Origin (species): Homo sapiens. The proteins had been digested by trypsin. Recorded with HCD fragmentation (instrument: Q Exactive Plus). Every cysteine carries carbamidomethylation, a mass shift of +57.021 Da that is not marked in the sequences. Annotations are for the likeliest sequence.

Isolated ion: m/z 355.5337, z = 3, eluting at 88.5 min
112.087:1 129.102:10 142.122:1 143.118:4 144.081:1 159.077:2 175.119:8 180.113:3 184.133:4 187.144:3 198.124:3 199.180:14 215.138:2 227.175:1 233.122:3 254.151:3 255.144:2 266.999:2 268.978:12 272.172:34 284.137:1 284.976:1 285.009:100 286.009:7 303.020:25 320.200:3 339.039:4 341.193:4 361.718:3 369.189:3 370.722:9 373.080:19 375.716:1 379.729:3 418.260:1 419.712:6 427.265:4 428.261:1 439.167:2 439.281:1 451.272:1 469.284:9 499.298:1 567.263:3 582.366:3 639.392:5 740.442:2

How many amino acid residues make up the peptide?
It contains 9 residues.

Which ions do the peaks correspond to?
175.119 (y1+ +R); 272.172 (y2+ +P); 439.167 (y3+ +S(ph)); 567.263 (y4+ +K); 284.137 (y4++); 369.189 (y6++ +GI); 419.712 (y7++ +T); 227.175 (b2+ +LL); 255.144 (y2-NH3+); 341.193 (y3-H3PO4+); 469.284 (y4-H3PO4+); 582.366 (y5-H3PO4+); 639.392 (y6-H3PO4+); 320.200 (y6-H3PO4++); 740.442 (y7-H3PO4+); 370.722 (y7-H3PO4++); 427.265 (y8-H3PO4++); 199.180 (a2+); 112.087 (immonium R-NH3)

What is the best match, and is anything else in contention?
LLTGIKS(ph)PR
Assignment confidence: secure

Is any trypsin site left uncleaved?
1; cleavage was missed after K6.